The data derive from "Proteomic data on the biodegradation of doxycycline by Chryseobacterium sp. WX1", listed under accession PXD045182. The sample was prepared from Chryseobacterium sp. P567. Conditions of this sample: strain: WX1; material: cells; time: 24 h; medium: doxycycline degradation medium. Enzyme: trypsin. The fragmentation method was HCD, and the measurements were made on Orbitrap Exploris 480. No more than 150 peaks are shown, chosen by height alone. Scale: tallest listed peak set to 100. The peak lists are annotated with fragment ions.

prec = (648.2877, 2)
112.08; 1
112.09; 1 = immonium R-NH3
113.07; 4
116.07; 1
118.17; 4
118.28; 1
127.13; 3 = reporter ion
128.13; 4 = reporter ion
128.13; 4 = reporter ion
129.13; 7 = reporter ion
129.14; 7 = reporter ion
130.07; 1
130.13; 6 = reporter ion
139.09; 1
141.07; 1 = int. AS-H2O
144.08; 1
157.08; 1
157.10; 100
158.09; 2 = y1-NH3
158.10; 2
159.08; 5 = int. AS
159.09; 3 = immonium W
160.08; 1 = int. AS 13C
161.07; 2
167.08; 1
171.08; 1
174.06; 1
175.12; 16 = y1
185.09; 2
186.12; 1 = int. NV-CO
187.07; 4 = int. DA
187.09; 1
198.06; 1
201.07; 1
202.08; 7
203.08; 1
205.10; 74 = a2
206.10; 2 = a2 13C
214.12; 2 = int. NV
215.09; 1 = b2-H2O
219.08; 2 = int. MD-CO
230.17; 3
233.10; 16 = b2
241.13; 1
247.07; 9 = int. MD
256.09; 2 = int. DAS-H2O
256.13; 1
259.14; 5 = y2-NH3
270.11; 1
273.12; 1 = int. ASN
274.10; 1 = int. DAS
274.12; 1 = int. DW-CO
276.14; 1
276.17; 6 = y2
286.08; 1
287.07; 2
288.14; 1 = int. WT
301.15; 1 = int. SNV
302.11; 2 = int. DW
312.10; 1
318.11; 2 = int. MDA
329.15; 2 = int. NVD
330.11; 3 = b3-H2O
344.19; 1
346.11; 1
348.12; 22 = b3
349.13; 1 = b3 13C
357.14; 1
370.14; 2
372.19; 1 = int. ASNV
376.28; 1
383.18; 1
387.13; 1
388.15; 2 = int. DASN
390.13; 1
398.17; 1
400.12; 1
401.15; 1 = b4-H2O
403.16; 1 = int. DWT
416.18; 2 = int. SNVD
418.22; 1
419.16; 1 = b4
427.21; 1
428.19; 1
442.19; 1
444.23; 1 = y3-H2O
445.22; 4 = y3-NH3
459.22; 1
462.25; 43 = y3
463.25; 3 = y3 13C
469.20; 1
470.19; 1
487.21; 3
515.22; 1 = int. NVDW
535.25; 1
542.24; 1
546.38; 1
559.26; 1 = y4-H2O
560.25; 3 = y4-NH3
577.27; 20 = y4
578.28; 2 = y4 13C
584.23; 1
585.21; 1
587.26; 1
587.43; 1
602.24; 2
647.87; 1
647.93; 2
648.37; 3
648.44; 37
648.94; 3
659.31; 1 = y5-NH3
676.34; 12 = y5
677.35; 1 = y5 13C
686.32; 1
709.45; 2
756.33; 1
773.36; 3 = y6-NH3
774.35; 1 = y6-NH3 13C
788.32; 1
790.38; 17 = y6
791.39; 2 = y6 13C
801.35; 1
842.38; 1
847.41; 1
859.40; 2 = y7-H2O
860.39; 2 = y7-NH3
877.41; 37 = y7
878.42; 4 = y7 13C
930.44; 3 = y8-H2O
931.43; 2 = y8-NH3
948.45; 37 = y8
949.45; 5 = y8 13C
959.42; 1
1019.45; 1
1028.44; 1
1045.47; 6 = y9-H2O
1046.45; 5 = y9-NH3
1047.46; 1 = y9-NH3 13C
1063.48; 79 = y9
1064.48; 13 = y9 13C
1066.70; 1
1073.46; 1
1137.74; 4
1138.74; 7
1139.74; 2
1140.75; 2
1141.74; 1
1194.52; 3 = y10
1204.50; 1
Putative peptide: TMDASNVDWTR
Posterior probability: 0.99
Also possible: nothing close
Mods: none | Elemental formula: C53H82N16O20S | Monoisotopic mass: 1294.5612 Da | Precursor mass error: -0.3 ppm | Matched intensity: 70% | Source protein: Uroporphyrinogen-III synthase (EU348_17745, A0A411DUC1) | Measured neutral mass: 1294.561 Da